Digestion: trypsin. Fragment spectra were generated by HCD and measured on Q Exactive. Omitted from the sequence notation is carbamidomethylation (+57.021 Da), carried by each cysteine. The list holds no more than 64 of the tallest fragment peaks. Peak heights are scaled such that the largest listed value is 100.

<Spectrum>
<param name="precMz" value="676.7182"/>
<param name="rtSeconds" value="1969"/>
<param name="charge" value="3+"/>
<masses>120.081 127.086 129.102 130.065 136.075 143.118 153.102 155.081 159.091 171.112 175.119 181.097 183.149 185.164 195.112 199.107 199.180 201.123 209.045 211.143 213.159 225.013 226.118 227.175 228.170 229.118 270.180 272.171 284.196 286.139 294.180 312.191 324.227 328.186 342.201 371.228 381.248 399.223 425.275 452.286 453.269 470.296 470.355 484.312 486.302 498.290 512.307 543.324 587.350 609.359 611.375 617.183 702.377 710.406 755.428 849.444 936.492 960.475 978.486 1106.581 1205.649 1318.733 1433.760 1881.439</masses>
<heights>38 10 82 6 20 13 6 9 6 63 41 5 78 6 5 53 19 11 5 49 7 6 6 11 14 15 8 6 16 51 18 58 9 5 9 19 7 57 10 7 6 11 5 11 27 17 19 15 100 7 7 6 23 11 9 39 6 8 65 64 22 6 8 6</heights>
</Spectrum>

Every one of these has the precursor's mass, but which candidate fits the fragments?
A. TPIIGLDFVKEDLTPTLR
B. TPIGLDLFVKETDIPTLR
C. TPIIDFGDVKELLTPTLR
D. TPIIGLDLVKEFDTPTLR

D

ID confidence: 99%
Peak annotations: 587.350 y5, 183.149 int. PI-CO, 978.486 y8, 1106.581 y9, 171.112 a2, 312.191 b3, 399.223 int. IGLD, 199.107 b2, 286.139 int. GLD, 211.143 int. PI, 175.119 y1, 849.444 y7, 120.081 F immonium, 486.302 y4, 702.377 y6, 1205.649 y10, 199.180 int. II-CO, 294.180 y5++, 284.196 a3, 229.118 int. LD, 228.170 int. VK, 470.296 int. LVKE, 710.406 b7, 201.123 int. LD-CO, 227.175 int. II, 425.275 b4, 342.201 int. LDL, 324.227 int. PII, 960.475 y8-H2O, 1433.760 y12, 213.159 int. LV, 609.359 int. PIIGLD, 381.248 int. PIIG, 185.164 int. LV-CO, 1318.733 y11, 328.186 int. DLV, 181.097 b2-H2O